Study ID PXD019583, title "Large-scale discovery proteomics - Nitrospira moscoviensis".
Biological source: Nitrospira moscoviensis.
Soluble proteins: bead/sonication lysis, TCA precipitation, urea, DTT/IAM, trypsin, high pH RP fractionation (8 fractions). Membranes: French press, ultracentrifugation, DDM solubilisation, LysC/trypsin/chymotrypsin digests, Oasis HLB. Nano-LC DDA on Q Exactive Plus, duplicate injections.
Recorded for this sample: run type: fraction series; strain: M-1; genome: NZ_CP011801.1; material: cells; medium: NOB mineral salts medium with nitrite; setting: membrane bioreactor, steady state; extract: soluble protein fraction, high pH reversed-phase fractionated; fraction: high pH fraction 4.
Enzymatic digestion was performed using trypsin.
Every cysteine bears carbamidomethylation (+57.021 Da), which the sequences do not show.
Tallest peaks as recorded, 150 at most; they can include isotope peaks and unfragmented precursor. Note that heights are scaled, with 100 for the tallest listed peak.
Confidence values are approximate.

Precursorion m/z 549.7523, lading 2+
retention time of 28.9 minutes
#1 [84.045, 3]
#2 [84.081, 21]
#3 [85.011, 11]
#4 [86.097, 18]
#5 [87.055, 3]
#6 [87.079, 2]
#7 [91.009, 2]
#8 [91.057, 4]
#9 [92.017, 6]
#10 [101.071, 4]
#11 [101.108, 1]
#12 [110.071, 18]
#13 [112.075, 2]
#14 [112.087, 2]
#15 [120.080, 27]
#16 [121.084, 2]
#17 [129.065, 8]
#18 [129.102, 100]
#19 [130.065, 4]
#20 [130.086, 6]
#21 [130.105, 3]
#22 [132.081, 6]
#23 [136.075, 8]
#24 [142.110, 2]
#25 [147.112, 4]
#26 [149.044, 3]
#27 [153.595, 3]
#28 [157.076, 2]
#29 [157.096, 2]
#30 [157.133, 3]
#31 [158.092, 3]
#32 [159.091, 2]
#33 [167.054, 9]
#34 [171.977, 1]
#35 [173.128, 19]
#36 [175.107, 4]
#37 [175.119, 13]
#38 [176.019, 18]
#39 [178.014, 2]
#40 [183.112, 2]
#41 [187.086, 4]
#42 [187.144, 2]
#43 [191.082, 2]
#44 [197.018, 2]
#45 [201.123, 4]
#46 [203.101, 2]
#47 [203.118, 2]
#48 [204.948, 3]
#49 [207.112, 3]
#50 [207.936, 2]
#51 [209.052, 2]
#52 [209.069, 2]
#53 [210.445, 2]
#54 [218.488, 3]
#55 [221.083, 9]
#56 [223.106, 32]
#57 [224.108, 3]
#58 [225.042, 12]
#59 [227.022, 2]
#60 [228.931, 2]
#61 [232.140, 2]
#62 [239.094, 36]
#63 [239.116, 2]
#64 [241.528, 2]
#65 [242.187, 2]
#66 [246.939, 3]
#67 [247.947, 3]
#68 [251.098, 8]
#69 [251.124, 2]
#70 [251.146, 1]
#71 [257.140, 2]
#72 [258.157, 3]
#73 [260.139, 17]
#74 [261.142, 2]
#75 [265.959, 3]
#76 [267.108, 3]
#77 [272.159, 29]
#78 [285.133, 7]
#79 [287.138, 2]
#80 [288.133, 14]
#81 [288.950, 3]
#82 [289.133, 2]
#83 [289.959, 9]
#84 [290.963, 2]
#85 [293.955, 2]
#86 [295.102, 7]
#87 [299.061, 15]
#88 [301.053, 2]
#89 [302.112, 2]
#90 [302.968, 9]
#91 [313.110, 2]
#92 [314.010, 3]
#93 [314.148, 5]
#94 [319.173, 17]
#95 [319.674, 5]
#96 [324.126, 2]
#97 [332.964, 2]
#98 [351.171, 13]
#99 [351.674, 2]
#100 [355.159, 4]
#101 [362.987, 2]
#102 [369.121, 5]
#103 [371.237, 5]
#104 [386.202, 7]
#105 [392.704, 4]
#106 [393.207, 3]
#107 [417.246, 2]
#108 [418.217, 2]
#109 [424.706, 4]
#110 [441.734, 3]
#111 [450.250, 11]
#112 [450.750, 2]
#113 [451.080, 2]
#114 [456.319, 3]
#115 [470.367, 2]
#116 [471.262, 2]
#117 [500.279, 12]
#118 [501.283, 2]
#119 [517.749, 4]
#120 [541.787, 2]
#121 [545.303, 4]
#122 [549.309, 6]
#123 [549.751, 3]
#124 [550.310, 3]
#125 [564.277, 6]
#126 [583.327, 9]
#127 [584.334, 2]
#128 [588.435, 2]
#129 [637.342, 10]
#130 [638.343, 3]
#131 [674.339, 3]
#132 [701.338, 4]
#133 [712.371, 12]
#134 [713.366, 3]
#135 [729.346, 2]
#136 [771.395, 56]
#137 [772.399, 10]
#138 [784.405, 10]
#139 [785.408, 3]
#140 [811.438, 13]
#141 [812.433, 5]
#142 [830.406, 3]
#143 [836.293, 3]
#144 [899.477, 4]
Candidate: SYFHEIM(+15.99)R (confidence 0.90)
Mods: oxidation on M7 | Share of listed intensity explained: 26% | Residues whose order the peaks leave open: S1-Y2, E5-M7
Fragment annotation: a2 at 223.106; immonium F at 120.080; immonium H at 110.071; immonium L/I at 86.097; y5-64^2+ at 319.173; y1 at 175.119; y5^2+ at 351.171; y4-64 at 500.279; y6-64 at 784.405; y5-64 at 637.342; immonium Y at 136.075; b2 at 251.098; y4 at 564.277; y3-64 at 371.237; y5-64^2+ iso1 at 319.674; y6-64^2+ at 392.704; y6^2+ at 424.706; y5 at 701.338; a2 iso1 at 224.108; y6-64^2+ iso1 at 393.207; y2-64 at 258.157; y5-64 iso1 at 638.343; y6-64 iso1 at 785.408; y1-17 at 158.092; y6-18 at 830.406; precursor^2+ at 549.751; immonium E-18 at 84.045; immonium R-17 at 112.087; y5^2+ iso1 at 351.674; immonium F iso1 at 121.084; y4-64 iso1 at 501.283; y3-17 at 418.217